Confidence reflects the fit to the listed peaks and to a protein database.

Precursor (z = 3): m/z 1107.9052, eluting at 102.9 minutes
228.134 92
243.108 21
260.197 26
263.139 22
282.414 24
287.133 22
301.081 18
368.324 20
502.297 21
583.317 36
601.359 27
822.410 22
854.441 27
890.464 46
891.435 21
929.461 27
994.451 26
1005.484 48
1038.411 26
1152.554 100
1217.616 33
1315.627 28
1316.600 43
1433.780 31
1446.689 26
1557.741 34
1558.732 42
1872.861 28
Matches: {"VQAGQVGQTVVQNLQTILEYFDSSDVQNLK": "very likely, 90%"}
Calculated monoisotopic mass: 3320.6888 Da
Explained intensity: 55%
Backbone bonds with an ion: 9 of 29
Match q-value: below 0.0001
Protein: Uncharacterized protein (PTTT1_LOCUS4554, A0A8J9S010)
Position in protein: 150-179
Taxon: Phaeodactylum tricornutum
Observed mass: 3320.694 Da
Peak labels: b2 (228.134); internal QN (243.108); y2 (260.197); internal GQT (287.133); y4 (502.297); b6 (583.317); y8 (890.464); y9 (1005.484); y10 (1152.554); y11 (1315.627); y13 (1557.741); y13 iso1 (1558.732)

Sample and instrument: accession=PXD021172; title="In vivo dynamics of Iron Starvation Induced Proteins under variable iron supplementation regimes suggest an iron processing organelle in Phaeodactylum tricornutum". The sample analysed here came from Phaeodactylum tricornutum. The sample: material: cells. Digestion was done with trypsin. Instrument: Q Exactive Plus.